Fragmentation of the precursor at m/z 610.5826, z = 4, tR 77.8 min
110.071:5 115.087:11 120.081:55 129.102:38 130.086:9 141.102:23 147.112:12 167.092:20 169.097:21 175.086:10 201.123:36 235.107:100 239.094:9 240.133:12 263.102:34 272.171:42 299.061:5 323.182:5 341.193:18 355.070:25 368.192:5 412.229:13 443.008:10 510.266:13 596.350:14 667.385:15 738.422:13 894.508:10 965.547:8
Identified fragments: imm H at 110.071, imm F at 120.081, y1-H2O at 129.102, y1-NH3 at 130.086, internal PA-CO at 141.102, y1 at 147.112, internal PA at 169.097, a2 at 235.107, internal PAA at 240.133, b2 at 263.102, y2-H2O at 323.182, y2 at 341.193, internal PAAQ at 368.192, y3 at 412.229, internal PAAQAA at 510.266, y5 at 596.350, y6 at 667.385, y7 at 738.422, y9 at 894.508, y10 at 965.547
Top hit: DFTPAAQAAFQKVVAGVAAALAH(cam)K [0.40]; else something else [0.60]
Precursor neutral mass: 2438.301 Da

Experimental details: Organism(s): Mus musculus. Label-free proteomics of skeletal muscle from mdxmTR mice, a Duchenne muscular dystrophy model lacking dystrophin and the telomerase RNA component. Muscle homogenised in ammonium bicarbonate, desalted, RapiGest denaturation, TCEP reduction, iodoacetamide alkylation, overnight trypsin digestion; nano-LC (Ultimate 3000, 120 min) on Q Exactive, DDA top-10, HCD NCE 30. Experimental condition: strain: mdxmTR; material: skeletal muscle. Protease for the digest: trypsin. Note that the instrument was Q Exactive.